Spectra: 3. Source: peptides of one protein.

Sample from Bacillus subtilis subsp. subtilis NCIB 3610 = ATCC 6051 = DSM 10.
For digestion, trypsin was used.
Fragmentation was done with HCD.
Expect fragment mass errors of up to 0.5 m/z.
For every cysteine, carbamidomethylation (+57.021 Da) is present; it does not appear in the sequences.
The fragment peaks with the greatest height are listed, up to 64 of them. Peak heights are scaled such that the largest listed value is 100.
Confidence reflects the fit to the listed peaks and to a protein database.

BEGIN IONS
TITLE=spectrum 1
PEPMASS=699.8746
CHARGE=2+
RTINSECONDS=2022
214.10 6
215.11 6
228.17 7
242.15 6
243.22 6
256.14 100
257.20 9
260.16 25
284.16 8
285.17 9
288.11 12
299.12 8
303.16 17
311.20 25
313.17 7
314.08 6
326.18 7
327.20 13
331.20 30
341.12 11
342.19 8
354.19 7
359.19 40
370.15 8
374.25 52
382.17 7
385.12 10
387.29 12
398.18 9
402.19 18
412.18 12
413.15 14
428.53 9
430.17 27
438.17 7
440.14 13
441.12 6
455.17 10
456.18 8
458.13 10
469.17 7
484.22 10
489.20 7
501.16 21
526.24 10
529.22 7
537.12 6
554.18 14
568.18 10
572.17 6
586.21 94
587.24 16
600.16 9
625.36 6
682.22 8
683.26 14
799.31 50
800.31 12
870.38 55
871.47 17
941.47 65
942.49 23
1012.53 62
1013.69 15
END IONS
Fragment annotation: 303.16 y3+ +GVK; 374.25 y4+ +A; 489.20 y5+ +D; 586.21 y6+ +P; 799.31 y8+ +VN; 870.38 y9+ +A; 941.47 y10+ +A; 1012.53 y11+ +A; 256.14 b3+ +VVG; 387.29 b4+ +M; 458.13 b5+ +A; 529.22 b6+ +A; 600.16 b7+ +A; 285.17 y3-H2O+; 682.22 y7-H2O+; 683.26 y7-NH3+; 370.15 b4-NH3+; 440.14 b5-H2O+; 359.19 a4+; 430.17 a5+; 501.16 a6+; 587.24 y6+ isotope; 800.31 y8+ isotope; 871.47 y9+ isotope; 942.49 y10+ isotope; 1013.69 y11+ isotope
Possible peptides:
* VVGMAAAVNPDAGVK	99%

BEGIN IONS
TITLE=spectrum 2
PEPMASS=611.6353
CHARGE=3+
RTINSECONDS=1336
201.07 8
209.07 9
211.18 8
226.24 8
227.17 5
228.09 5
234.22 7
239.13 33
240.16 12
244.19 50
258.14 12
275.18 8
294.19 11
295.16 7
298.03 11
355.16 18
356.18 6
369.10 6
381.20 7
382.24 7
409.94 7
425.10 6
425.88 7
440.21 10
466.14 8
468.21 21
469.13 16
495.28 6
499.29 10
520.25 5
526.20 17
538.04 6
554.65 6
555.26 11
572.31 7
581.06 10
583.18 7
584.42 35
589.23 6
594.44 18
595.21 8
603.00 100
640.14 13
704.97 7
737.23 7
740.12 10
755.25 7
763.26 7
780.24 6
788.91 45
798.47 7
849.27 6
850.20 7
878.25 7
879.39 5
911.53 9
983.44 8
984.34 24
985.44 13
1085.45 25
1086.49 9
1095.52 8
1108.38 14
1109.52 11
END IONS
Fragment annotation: 275.18 y2+ +KK; 589.23 y5+ +NTV; 1108.38 y10+; 640.14 y12++ +GI; 740.12 y14++ +AE; 526.20 y15+++ +P; 258.14 b3+ +GAE; 355.16 b4+ +P; 555.26 b6+ +AE; 572.31 y5-NH3+; 1109.52 y10+ isotope
Possible peptides:
* GAEPAEGITEDSSNTVKK	99%

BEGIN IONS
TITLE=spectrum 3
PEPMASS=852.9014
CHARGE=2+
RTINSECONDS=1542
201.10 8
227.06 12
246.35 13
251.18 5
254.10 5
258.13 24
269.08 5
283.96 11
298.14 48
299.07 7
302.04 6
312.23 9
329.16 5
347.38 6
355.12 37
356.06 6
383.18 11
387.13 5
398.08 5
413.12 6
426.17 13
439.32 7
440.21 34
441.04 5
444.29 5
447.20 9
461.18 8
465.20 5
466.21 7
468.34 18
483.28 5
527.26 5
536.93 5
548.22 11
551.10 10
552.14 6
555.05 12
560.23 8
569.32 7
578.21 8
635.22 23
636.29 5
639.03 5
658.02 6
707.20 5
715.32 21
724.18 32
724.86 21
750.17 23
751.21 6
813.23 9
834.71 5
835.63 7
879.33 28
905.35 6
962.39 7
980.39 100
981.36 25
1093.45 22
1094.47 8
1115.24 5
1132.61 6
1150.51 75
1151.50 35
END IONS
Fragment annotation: 461.18 y4+; 548.22 y5+ +S; 635.22 y6+ +S; 750.17 y7+ +D; 879.33 y8+ +E; 440.21 y8++; 980.39 y9+ +T; 1093.45 y10+ +I; 1150.51 y11+ +G; 724.18 y14++ +PAE; 258.13 b3+ +GAE; 355.12 b4+ +P; 426.17 b5+ +A; 555.05 b6+ +E; 329.16 y3-H2O+; 962.39 y9-H2O+; 1132.61 y11-H2O+; 715.32 y14-H2O++; 707.20 b8-H2O+; 398.08 a5+; 527.26 a6+; 356.06 b4+ isotope; 636.29 y6+ isotope; 751.21 y7+ isotope; 981.36 y9+ isotope; 1094.47 y10+ isotope; 1151.50 y11+ isotope
Possible peptides:
* GAEPAEGITEDSSNTVK	99%

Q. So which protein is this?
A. Phosphate-binding protein PstS (pstS, P46338).

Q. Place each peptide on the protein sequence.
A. VVGMAAAVNPDAGVK (120-134), GAEPAEGITEDSSNTVK (184-200), GAEPAEGITEDSSNTVKK (184-201).

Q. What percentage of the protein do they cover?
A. The protein has 300 residues and they cover 33 of them (11%).